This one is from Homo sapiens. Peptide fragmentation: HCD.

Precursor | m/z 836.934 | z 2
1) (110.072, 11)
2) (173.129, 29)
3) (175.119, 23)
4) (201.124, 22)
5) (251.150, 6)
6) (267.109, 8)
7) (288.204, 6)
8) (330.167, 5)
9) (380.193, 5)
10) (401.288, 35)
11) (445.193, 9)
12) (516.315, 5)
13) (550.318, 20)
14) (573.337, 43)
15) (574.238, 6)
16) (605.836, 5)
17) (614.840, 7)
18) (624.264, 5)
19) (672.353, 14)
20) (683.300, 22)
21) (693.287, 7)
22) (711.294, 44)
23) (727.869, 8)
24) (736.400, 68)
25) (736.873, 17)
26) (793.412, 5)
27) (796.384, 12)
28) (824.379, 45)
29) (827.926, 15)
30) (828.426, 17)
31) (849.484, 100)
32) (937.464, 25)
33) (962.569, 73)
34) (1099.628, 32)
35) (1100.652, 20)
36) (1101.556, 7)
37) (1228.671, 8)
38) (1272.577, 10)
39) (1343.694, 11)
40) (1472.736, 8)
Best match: SLEDEHLLYGDIIR (99%)
Elemental formula: C74H117N19O25
From protein: UDP-GalNAc:beta-1,3-N-acetylgalactosaminyltransferase 1 (B3GALNT1, O75752)
Species: Homo sapiens
Measured neutral mass: 1671.853 Da
Order taken from the database: none
Peak labels: 849.484 (y7), 962.569 (y8), 736.400 (y6), 824.379 (b7), 711.294 (b6), 573.337 (y5), 401.288 (y3), 1099.628 (y9), 173.129 (a2), 937.464 (b8), 175.119 (y1), 201.124 (b2), 683.300 (a6), 550.318 (y9(2+)), 736.873 (y12(2+)), 828.426 (precursor-NH3(2+)), 827.926 (precursor-H2O(2+)), 672.353 (y11(2+)), 796.384 (a7), 110.072 (immonium H), 1343.694 (y11), 1272.577 (b11), 445.193 (b4), 1228.671 (y10), 1472.736 (y12), 727.869 (y12-H2O(2+)), 267.109 (internal-EH), 693.287 (b6-H2O), 614.840 (y10(2+)), 288.204 (y2), 251.150 (internal-HL), 574.238 (b5), 380.193 (internal-EHL), 516.315 (y4), 605.836 (y10-H2O(2+)), 793.412 (y13(2+)), 330.167 (b3)